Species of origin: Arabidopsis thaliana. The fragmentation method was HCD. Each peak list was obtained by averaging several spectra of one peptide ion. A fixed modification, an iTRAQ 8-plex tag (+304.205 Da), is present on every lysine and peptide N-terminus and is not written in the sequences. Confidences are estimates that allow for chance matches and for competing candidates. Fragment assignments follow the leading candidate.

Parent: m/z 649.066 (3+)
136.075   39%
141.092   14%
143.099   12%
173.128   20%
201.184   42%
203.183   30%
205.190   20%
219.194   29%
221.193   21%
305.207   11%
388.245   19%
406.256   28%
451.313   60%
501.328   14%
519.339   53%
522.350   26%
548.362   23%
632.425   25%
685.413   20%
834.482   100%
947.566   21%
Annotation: 451.313 (y_1); 522.350 (y_2); 685.413 (y_3); 406.256 (b_1); 519.339 (b_2); 632.425 (b_3); 834.482 (b_5); 947.566 (b_6); 501.328 (b_2-18); 136.075 (immonium Y); 305.207 (whole tag)
Suggested sequence: TILSDLITVYAK
Certainty: high
Alternatives: none
Molecular formula: C76[13C]14H153N19[15N]2O25; Explained intensity: 63%; Source protein: DEAD-box ATP-dependent RNA helicase 3, chloroplastic (RH3, Q8L7S8); Residues: 339-350